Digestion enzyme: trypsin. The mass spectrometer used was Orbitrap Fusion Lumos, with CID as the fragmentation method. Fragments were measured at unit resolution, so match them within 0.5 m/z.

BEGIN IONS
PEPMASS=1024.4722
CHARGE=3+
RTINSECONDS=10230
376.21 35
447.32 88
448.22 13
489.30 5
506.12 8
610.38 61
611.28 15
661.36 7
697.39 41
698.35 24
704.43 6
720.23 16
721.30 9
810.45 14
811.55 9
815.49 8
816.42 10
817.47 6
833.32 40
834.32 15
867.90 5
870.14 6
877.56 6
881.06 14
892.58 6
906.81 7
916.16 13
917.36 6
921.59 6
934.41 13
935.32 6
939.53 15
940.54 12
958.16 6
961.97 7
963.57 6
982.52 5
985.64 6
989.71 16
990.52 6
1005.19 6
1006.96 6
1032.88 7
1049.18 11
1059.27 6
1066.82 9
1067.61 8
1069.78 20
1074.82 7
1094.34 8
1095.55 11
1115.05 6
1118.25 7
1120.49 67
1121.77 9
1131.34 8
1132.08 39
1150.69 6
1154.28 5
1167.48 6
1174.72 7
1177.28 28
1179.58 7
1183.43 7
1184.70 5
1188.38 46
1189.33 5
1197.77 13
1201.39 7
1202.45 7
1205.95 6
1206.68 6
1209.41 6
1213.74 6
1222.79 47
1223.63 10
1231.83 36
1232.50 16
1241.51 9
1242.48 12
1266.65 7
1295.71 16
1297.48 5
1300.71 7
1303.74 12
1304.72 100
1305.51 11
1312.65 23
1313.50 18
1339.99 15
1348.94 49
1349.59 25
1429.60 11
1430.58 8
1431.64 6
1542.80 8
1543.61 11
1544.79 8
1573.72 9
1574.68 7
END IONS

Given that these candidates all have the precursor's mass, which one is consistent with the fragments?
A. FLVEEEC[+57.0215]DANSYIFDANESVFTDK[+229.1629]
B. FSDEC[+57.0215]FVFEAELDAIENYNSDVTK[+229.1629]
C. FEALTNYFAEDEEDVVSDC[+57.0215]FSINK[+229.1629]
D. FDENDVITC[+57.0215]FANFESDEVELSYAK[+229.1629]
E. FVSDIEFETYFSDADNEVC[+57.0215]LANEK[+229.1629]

D; FDENDVITC[+57.0215]FANFESDEVELSYAK[+229.1629].

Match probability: 99%
Marked peaks: 376.21 (y1), 447.32 (y2), 448.22 (y2 isotope), 506.12 (b4), 610.38 (y3), 611.28 (y3 isotope), 697.39 (y4), 698.35 (y4 isotope), 720.23 (b6), 721.30 (b6 isotope), 810.45 (y5), 811.55 (y5 isotope), 816.42 (b7-NH3), 817.47 (b7-NH3 isotope), 833.32 (b7), 834.32 (b7 isotope), 916.16 (y14^2), 921.59 (y6-H2O), 934.41 (b8), 935.32 (b8 isotope), 939.53 (y6), 940.54 (y6 isotope), 989.71 (y15^2), 1066.82 (b18^2), 1069.78 (y16^2), 1094.34 (b9), 1120.49 (y17^2), 1131.34 (b19^2), 1150.69 (y8-NH3), 1188.38 (b20^2), 1222.79 (b21-H2O^2), 1231.83 (b21^2), 1241.51 (b10), 1312.65 (b11), 1313.50 (b11 isotope), 1348.94 (b23^2), 1573.72 (b13), 1574.68 (b13 isotope)